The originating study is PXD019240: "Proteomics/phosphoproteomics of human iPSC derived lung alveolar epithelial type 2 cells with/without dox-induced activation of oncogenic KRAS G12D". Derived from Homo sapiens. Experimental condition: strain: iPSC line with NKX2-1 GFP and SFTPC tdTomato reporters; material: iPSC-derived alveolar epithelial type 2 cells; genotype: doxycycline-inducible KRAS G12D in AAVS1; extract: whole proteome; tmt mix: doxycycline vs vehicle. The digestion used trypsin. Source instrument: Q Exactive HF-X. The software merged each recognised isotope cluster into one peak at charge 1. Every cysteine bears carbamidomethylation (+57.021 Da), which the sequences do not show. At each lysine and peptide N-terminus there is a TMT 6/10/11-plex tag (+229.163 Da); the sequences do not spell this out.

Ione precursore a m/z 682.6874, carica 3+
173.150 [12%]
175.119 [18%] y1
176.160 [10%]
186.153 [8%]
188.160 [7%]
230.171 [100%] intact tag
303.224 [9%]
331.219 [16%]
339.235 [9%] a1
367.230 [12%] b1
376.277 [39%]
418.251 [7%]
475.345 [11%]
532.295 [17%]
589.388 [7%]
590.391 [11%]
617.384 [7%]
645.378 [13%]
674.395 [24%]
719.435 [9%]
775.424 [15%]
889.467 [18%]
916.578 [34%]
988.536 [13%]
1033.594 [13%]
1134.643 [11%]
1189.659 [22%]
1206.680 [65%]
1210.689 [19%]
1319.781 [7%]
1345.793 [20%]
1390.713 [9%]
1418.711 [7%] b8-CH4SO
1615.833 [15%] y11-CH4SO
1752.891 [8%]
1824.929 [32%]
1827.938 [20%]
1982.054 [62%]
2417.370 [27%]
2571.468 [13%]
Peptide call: HGKYM[Oxidation]ACCLLYR
Confidence: tentative, 60%
Competing matches: none found
Neutral mass: 2045.040 Da